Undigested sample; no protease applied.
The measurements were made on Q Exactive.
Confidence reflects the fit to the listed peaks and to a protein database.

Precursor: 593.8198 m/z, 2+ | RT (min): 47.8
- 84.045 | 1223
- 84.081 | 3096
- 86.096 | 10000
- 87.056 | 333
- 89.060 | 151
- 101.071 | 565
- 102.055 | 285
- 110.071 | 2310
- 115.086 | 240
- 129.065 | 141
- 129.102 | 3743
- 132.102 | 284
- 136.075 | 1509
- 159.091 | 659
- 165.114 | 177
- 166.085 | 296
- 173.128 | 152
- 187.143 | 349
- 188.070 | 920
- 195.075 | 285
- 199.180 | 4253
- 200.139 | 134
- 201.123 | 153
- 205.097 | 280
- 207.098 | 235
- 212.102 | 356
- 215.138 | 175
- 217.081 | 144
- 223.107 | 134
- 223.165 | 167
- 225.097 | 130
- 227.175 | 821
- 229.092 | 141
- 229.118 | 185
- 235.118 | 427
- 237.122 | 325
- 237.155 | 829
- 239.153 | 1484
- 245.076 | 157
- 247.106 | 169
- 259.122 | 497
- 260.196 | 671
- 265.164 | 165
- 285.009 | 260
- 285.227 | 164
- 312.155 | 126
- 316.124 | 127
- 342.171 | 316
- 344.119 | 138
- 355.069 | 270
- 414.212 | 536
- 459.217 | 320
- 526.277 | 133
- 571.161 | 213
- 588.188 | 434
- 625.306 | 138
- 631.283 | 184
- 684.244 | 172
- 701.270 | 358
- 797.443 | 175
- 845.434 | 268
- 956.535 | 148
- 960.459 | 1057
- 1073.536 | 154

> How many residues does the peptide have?
It contains 10 residues.

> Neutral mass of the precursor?
Computed: 1185.625 Da. Method: (m/z − 1.00728) × 2.

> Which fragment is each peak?
y1 = 132.102, y2 = 260.196, y7 = 845.434, y8 = 960.459, y9 = 1073.536, b2 = 227.175, y7-H2O++ = 414.212, a2 = 199.180, internal LD-CO = 201.123, internal DE-CO = 217.081, internal NN = 229.092, internal LD = 229.118, internal DE = 245.076, internal DNN = 344.119, imm(E-H2O) = 84.045, imm(K-NH3) = 84.081, imm(L/I) = 86.096, imm(N) = 87.056, imm(E) = 102.055

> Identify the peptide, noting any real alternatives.
LLDEDNNIKL [0.99]

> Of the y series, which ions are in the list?
y1, y2, y7, y8 and y9.

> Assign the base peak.
That peak, m/z 86.096, is imm(L/I): the immonium ion of leucine or isoleucine.

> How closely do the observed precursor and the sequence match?
The computed m/z is 593.8193; the error is therefore +0.8 ppm.